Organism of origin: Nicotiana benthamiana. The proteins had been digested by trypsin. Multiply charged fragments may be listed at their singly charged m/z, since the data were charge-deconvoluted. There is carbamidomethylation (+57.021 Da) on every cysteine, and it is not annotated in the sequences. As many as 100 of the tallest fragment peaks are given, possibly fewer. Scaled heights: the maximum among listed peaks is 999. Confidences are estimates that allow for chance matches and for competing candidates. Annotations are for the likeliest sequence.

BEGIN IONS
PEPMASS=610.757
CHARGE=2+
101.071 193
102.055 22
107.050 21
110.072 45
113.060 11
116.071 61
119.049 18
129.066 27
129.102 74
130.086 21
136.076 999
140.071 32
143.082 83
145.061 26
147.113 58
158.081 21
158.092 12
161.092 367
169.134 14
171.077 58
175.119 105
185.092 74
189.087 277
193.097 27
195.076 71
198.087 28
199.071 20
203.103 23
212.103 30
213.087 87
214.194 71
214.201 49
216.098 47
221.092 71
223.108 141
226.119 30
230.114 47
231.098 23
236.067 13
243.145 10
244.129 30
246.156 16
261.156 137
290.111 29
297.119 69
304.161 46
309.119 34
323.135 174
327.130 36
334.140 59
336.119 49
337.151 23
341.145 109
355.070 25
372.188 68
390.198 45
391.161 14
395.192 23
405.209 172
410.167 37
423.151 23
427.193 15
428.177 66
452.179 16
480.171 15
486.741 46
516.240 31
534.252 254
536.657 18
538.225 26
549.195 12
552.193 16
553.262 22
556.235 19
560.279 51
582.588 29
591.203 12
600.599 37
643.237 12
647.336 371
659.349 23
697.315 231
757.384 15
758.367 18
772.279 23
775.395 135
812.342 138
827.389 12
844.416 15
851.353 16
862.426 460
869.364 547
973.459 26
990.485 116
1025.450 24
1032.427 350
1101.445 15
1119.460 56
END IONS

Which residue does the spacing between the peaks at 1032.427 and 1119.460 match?
The spacing comes out at 87.033. That corresponds to serine (S), residue mass 87.032.

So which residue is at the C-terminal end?
K, that is, lysine.

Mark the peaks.
102.055: E immonium | 129.102: y1-H2O | 130.086: y1-NH3 | 136.076: Y immonium | 145.061: internal SG | 147.113: y1 | 161.092: a2 | 171.077: b2-H2O | 189.087: b2 | 193.097: internal YG-CO | 221.092: internal YG | 243.145: y2-H2O | 244.129: y2-NH3 | 261.156: y2 | 334.140: b3-H2O | 336.119: internal YGD | 372.188: y3-H2O | 390.198: y3 | 391.161: b4-H2O | 423.151: internal SYGD | 553.262: y4 | 697.315: y6 | 812.342: y7 | 851.353: y8-H2O | 869.364: y8 | 1032.427: y9 | 1101.445: y10-H2O | 1119.460: y10

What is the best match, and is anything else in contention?
TSYGDSGYENK (99%)

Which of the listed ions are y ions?
y1, y2, y3, y4, y6, y7, y8, y9 and y10.

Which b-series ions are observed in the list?
b2.